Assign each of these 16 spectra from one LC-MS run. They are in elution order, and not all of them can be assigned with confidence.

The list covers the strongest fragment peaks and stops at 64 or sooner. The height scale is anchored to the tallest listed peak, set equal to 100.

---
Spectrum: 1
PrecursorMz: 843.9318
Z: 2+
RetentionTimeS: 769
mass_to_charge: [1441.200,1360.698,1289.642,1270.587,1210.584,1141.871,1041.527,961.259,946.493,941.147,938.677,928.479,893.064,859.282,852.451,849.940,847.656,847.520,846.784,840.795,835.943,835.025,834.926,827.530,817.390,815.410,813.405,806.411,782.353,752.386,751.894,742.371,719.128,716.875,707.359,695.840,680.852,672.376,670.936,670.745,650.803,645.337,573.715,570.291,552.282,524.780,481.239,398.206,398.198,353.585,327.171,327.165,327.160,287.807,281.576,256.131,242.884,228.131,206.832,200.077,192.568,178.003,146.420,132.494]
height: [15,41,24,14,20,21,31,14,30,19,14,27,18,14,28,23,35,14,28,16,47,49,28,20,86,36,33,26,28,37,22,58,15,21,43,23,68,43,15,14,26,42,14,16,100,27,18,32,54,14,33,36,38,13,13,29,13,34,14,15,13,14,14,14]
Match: (+42.01)-AAAAATAATKGNGGGSGRVG (fairly high, 90%)
Intensity explained: 42%
Bond coverage: 9 of 19
Organism: Mus musculus
Fragment annotation: 228.13 [a3] | 256.13 [b3] | 327.17 [b4] | 398.21 [b5] | 481.24 [b6-H2O] | 552.28 [b7-H2O] | 570.29 [b7] | 645.34 [y15++] | 680.85 [y16++] | 707.36 [y17-H2O++] | 742.37 [b9] | 751.89 [y18++] | 806.41 [b19++] | 817.39 [y10] | 834.93 [parent-H2O++] | 852.45 [b10-H2O] | 1041.53 [b12] | 1289.64 [y15] | 1360.70 [y16]

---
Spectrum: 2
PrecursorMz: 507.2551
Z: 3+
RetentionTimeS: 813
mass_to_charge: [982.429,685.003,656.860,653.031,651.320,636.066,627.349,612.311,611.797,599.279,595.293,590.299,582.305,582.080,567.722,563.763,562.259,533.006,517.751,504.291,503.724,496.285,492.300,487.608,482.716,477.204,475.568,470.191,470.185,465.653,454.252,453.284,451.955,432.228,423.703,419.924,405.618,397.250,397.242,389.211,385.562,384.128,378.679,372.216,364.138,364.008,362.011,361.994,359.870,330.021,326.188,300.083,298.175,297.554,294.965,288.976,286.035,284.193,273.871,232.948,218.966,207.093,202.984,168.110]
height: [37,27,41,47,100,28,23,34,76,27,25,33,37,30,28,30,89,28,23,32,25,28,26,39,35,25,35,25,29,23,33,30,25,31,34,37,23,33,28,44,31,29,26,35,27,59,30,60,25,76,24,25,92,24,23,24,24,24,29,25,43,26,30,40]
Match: SPLVAADNTGSHTLH (low, 60%)
Fragment annotation: 298.18 [b3] | 397.24 [b4] | 562.26 [y11++] | 611.80 [y12++] | 651.32 [y6]

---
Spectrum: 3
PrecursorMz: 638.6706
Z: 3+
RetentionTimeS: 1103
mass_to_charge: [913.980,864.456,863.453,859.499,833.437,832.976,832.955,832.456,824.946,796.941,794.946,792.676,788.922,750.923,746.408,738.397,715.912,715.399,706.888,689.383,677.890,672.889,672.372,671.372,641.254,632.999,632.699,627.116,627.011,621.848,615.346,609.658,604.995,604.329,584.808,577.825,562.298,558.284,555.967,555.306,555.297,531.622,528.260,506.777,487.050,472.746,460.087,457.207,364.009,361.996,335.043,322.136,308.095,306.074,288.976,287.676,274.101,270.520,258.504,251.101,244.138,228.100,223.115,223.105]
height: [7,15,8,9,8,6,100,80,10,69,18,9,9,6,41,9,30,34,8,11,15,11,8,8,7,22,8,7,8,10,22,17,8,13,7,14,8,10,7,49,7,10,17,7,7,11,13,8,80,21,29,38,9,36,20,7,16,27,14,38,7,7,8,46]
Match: SYAYSLKNQIGDKEKLG (high, 99%)
Intensity explained: 53%
Bond coverage: 10 of 16
Organism: Mus musculus
Fragment annotation: 223.11 [a2] | 251.10 [b2] | 287.68 [y5++] | 322.14 [b3] | 528.26 [b9++] | 531.62 [y14+++] | 555.31 [y15+++] | 584.81 [b10++] | 609.66 [y16+++] | 615.35 [y11++] | 633.00 [parent-NH3+++] | 671.37 [y6-H2O] | 689.38 [y6] | 706.89 [y13-NH3++] | 715.40 [y13++] | 746.41 [y7] | 796.94 [y14++] | 832.46 [y15++] | 832.96 [y15++ iso1] | 859.50 [y8] | 863.45 [b15++] | 913.98 [y16++]

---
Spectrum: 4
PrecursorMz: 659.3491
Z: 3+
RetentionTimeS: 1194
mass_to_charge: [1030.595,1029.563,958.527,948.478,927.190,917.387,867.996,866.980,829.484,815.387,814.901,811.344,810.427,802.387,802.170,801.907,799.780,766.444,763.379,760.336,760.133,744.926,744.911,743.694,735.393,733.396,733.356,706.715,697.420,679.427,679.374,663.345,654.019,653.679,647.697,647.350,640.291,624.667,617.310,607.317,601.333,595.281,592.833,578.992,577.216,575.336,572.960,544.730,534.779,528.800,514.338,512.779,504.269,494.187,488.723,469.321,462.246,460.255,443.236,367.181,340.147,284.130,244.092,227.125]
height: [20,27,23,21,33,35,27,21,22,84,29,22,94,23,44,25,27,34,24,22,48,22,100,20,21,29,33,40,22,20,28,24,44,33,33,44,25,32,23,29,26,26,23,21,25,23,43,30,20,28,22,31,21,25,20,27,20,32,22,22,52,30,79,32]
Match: NELMPKYAPKAASARTDL (fairly high, 90%)
Intensity explained: 25%
Bond coverage: 6 of 17
Organism: Mus musculus
Fragment annotation: 244.09 [b2] | 340.15 [b3-NH3] | 460.26 [internal PKYA] | 504.27 [y4] | 653.68 [parent-NH3+++] | 733.40 [y7] | 744.91 [y14++] | 801.91 [y15-NH3++] | 810.43 [y15++] | 866.98 [y16++] | 1029.56 [y10]

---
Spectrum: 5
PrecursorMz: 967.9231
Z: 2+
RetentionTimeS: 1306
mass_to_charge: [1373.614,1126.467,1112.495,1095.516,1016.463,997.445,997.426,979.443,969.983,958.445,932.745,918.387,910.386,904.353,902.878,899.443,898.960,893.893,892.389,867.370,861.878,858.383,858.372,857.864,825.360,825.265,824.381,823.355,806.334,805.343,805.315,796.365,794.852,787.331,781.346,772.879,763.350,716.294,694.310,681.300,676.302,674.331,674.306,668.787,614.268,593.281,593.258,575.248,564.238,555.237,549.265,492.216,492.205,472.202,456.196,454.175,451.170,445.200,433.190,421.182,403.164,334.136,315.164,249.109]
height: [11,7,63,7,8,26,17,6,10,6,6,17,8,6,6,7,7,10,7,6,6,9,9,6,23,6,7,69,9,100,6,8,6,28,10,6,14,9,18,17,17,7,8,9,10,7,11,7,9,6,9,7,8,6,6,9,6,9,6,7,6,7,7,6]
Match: ATSTMTTEPPPEQMTESP (fairly high, 90%)
Intensity explained: 45%
Bond coverage: 7 of 17
Organism: Mus musculus
Fragment annotation: 433.19 [y4] | 492.22 [b5] | 549.27 [internal PPPEQ] | 564.24 [y5] | 575.25 [b6-H2O] | 593.26 [b6] | 676.30 [b7-H2O] | 694.31 [b7] | 716.29 [internal PEQMTE] | 805.34 [b8-H2O] | 823.36 [b8] | 918.39 [y8] | 997.43 [y9-H2O] | 1112.50 [y10]

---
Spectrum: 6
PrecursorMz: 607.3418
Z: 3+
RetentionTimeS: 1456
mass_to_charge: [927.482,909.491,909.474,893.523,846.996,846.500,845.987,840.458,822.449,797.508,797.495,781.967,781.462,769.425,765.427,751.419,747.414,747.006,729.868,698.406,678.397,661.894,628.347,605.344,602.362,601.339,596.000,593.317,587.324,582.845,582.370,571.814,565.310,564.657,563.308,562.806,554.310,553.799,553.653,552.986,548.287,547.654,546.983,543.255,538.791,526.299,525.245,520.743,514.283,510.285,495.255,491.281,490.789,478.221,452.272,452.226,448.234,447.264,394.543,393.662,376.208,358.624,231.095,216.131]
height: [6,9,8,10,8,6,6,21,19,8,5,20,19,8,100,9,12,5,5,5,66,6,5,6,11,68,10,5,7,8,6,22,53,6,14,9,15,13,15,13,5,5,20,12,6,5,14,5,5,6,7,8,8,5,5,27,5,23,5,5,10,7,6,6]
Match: EEGARLLASKSLLNRY (high, 99%)
Intensity explained: 69%
Bond coverage: 11 of 15
Organism: Mus musculus
Fragment annotation: 231.10 [a2] | 376.21 [b7-H2O++] | 447.26 [y7++] | 452.23 [y3] | 490.79 [y8++] | 525.25 [b5-H2O] | 526.30 [y9++] | 543.26 [b5] | 548.29 [y4-NH3] | 562.81 [b11-H2O++] | 563.31 [b11-NH3++] | 565.31 [y4] | 571.81 [b11++] | 582.85 [y10++] | 601.34 [parent-H2O+++] | 628.35 [b12++] | 678.40 [y5] | 747.41 [y6-H2O] | 751.42 [b7-H2O] | 765.43 [y6] | 769.43 [b7] | 781.46 [y14++] | 781.97 [y14++ iso1] | 822.45 [b8-H2O] | 840.46 [b8] | 845.99 [y15++] | 893.52 [y7] | 909.47 [b9-H2O] | 927.48 [b9]

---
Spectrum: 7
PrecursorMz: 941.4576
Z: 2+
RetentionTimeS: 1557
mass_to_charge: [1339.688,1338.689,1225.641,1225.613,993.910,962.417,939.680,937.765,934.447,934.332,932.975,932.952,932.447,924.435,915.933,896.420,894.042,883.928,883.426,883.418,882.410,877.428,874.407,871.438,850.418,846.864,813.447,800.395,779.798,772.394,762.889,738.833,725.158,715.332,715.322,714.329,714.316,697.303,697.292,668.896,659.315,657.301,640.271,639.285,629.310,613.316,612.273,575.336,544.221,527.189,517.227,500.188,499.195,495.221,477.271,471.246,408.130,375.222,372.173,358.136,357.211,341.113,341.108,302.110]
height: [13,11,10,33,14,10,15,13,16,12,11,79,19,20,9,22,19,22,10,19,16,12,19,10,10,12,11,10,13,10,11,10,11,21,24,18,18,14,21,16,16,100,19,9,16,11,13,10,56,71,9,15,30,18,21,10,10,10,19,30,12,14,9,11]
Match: QNDWIGPPNNNGVTKEV (fairly high, 90%)
Intensity explained: 49%
Bond coverage: 7 of 16
Fragment annotation: 302.11 [internal DW] | 341.11 [b3-NH3] | 357.21 [y3-H2O] | 358.14 [b3] | 375.22 [y3] | 527.19 [b4-NH3] | 544.22 [b4] | 575.34 [y5] | 613.32 [y12++] | 639.29 [b5-H2O] | 640.27 [b5-NH3] | 657.30 [b5] | 697.29 [b6-NH3] | 714.32 [b6] | 762.89 [y14++] | 874.41 [b16-NH3++] | 877.43 [y16++] | 932.45 [parent-H2O++] | 932.95 [parent-NH3++] | 1225.61 [y12] | 1338.69 [y13] | 1339.69 [y13 iso1]

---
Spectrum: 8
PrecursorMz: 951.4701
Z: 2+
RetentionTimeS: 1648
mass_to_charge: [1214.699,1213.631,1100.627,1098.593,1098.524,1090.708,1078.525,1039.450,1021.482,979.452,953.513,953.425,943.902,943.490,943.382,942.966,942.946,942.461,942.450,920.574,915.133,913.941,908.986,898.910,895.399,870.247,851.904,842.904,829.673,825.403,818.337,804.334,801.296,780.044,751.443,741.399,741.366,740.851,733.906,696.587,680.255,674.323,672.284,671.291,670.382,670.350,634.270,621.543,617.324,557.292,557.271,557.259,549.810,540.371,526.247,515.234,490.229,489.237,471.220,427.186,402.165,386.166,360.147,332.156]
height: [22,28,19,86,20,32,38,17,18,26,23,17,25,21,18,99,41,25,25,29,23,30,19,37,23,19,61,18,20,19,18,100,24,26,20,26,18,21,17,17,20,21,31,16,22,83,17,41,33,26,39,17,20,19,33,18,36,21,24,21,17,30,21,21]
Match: SISNSAEDPFIAIHADSK (fairly high, 90%)
Intensity explained: 31%
Bond coverage: 6 of 17
Fragment annotation: 402.17 [internal NSAE] | 471.22 [b5-H2O] | 489.24 [b5] | 549.81 [y10++] | 557.27 [y5] | 670.35 [y6] | 671.29 [b7-H2O] | 672.28 [b7-NH3] | 741.40 [y7] | 804.33 [b8] | 842.90 [y16-NH3++] | 942.46 [parent-H2O++] | 942.95 [parent-NH3++] | 1098.59 [y10] | 1213.63 [y11]

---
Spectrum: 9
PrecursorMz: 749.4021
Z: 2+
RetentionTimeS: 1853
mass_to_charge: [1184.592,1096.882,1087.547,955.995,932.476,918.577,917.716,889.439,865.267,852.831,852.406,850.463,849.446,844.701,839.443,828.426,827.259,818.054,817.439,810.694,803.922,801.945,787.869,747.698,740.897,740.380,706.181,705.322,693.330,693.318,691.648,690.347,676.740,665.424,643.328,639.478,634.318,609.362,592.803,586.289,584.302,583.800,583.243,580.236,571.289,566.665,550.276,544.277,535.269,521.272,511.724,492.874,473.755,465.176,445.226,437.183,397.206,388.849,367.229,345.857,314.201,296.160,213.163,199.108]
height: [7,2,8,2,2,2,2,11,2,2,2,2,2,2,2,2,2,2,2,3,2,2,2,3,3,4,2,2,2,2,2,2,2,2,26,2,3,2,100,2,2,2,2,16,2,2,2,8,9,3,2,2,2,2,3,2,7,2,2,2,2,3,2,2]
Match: IVTPPTPVIPDDHP (fairly high, 90%)
Intensity explained: 69%
Bond coverage: 6 of 13
Organism: Mus musculus
Fragment annotation: 199.11 [internal TP] | 213.16 [b2] | 296.16 [internal TPP] | 445.23 [y8++] | 465.18 [y4-H2O] | 535.27 [y10-H2O++] | 544.28 [y10++] | 580.24 [y5] | 583.80 [y11-H2O++] | 584.30 [y11-H2O++ iso1] | 592.80 [y11++] | 609.36 [b6] | 634.32 [y12-H2O++] | 643.33 [y12++] | 693.32 [y6] | 740.90 [parent-NH3++] | 889.44 [y8] | 918.58 [b9] | 1087.55 [y10] | 1184.59 [y11]

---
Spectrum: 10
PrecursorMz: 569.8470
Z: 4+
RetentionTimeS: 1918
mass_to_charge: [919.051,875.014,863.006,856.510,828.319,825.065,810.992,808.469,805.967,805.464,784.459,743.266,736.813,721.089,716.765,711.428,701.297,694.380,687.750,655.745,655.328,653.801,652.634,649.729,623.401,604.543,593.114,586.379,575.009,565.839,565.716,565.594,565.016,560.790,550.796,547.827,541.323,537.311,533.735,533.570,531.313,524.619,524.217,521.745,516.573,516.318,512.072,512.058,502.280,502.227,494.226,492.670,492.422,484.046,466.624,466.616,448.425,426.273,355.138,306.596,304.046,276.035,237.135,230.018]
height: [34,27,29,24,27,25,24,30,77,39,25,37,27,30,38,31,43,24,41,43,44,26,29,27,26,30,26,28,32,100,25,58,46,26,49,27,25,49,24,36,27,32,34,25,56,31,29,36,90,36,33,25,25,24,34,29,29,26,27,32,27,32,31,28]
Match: KSPKILPDILRKIGNTPMVR (fairly high, 90%)
Intensity explained: 22%
Bond coverage: 6 of 19
Organism: Mus musculus
Fragment annotation: 466.62 [y12+++] | 502.28 [y4] | 537.31 [y14+++] | 565.59 [parent-NH3++++] | 565.84 [parent-NH3++++ iso1] | 575.01 [y15+++] | 687.75 [y18+++] | 716.77 [y19+++] | 805.46 [y14++]

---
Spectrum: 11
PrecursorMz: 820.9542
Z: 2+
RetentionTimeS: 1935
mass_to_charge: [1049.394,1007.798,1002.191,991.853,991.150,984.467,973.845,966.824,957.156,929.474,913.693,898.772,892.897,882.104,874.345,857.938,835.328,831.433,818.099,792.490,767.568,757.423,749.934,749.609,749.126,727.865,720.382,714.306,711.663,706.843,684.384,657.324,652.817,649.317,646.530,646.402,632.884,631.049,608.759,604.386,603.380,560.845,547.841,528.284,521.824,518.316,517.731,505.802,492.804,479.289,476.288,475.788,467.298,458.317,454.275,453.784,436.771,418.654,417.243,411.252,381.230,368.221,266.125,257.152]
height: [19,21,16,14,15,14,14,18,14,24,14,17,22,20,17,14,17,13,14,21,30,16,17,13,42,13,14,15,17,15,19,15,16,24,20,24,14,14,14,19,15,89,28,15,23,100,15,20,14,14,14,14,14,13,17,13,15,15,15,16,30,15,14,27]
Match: KVNADEVGGEALGRLL (low, 60%)
Fragment annotation: 458.32 [y4] | 492.80 [y10++] | 528.28 [b5] | 657.32 [b6]

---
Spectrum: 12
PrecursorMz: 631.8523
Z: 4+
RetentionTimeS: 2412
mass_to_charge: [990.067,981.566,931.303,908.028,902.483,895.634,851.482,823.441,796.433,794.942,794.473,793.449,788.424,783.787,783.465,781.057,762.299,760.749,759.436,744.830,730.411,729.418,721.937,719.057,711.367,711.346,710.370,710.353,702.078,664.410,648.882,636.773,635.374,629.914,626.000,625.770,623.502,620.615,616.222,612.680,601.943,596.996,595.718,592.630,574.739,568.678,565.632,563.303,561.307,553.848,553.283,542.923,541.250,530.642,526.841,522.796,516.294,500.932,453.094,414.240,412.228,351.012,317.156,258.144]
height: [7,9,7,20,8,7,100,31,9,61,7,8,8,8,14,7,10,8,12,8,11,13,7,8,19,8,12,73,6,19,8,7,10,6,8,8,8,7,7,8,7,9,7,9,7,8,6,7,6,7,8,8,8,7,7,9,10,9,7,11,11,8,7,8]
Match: MLMPKKNRIAIYELLFKEGVM (high, 99%)
Intensity explained: 47%
Bond coverage: 10 of 20
Fragment annotation: 258.14 [internal KE] | 412.23 [y7++] | 561.31 [y14+++] | 648.88 [b11++] | 710.35 [y6] | 729.42 [b6] | 730.41 [b12++] | 759.44 [b19+++] | 760.75 [y19+++] | 794.94 [b13++] | 823.44 [y7] | 851.48 [b14++] | 908.03 [b15++] | 981.57 [b16++]

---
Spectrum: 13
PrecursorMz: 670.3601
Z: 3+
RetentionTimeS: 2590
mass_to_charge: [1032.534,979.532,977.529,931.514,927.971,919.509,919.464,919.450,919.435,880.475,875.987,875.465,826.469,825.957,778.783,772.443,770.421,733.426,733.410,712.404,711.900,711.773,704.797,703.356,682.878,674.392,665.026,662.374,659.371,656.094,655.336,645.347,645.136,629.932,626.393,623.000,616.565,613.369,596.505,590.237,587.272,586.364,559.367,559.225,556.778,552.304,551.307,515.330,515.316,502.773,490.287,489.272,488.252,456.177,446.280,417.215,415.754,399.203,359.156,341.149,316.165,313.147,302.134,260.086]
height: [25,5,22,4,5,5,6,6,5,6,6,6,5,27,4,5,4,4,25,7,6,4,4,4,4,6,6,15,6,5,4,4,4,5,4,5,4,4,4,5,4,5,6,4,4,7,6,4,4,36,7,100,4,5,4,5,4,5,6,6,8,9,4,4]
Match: GDSVDIFKGIPFATAKTLE (high, 99%)
Intensity explained: 57%
Bond coverage: 10 of 18
Organism: Mus musculus
Fragment annotation: 260.09 [b3] | 302.13 [internal DSV] | 316.17 [internal PFA] | 341.15 [b4-H2O] | 359.16 [b4] | 417.22 [internal PFAT] | 456.18 [b5-H2O] | 488.25 [internal PFATA] | 489.27 [y9++] | 490.29 [y4] | 556.78 [b11-NH3++] | 587.27 [b6] | 645.35 [y6-NH3] | 662.37 [y6] | 711.90 [y13++] | 712.40 [y13++ iso1] | 733.41 [y7] | 825.96 [y15++] | 880.48 [y8] | 919.45 [b9] | 931.51 [b18++] | 977.53 [y9] | 1032.53 [b10]

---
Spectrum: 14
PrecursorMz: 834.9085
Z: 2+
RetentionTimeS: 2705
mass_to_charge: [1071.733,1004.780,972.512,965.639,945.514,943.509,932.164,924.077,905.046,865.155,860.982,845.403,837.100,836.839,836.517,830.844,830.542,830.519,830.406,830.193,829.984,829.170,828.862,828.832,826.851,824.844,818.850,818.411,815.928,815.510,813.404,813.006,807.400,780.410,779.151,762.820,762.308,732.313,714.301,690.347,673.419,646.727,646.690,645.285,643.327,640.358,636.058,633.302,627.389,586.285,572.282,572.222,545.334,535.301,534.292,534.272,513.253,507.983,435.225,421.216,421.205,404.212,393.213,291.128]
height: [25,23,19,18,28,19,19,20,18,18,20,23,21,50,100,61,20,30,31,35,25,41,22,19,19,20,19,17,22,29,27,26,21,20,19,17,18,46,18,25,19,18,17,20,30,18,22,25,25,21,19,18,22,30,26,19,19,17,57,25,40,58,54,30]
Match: VSAYISWMNNVIASN (fairly high, 90%)
Intensity explained: 13%
Bond coverage: 5 of 14
Organism: Mus musculus
Fragment annotation: 291.13 [y3] | 393.21 [a4] | 404.21 [y4] | 421.21 [b4] | 534.29 [b5] | 807.40 [b7]

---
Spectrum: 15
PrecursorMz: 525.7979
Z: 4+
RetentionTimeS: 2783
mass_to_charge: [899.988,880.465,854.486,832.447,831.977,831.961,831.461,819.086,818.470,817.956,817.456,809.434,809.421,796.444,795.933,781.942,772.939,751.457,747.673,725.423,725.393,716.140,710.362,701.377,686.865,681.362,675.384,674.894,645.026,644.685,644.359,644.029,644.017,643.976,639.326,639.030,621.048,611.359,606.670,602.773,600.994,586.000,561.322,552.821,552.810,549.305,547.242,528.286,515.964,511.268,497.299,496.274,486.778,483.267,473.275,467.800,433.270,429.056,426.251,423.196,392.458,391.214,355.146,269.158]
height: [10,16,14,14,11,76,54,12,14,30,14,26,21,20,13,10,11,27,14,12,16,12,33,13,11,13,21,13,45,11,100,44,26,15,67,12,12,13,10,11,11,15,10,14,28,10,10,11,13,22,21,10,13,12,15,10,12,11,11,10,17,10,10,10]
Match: AVPRGEAAGAVQELARALAHL (fairly high, 90%)
Intensity explained: 25%
Bond coverage: 9 of 20
Organism: Mus musculus
Fragment annotation: 269.16 [y2] | 483.27 [y19++++] | 497.30 [y9++] | 552.81 [y10-NH3++] | 561.32 [y10++] | 644.03 [y19+++] | 644.36 [y19+++ iso1] | 674.89 [y13++] | 681.36 [b7] | 751.46 [y7] | 809.42 [b9] | 880.47 [b10]

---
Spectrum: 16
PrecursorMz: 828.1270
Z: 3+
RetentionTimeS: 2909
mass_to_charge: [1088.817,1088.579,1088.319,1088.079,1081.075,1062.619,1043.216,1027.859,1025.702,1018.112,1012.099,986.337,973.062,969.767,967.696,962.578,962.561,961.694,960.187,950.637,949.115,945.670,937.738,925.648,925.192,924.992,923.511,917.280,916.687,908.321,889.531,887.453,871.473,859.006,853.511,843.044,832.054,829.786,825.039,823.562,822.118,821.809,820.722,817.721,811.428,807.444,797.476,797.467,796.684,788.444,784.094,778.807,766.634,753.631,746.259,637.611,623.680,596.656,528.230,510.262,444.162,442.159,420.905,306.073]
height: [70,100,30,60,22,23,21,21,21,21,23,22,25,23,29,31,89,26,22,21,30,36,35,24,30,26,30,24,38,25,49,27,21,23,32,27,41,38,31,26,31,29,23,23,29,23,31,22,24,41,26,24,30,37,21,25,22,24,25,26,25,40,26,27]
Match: DQDTVFALANYILFKGKWKKP (low, 60%)
Fragment annotation: 442.16 [b4-H2O] | 788.44 [y13-NH3++] | 822.12 [parent-H2O+++] | 853.51 [y14++] | 962.56 [y16++] | 1012.10 [y17++] | 1062.62 [y18++]

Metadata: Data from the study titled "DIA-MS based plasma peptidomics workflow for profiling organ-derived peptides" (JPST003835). The sample was sourced from Mus musculus. Conditions of this sample: material: pancreas; extract: endogenous peptide extract. The peptides went into the measurement without being digested by a protease. Instrument for these spectra: timsTOF HT.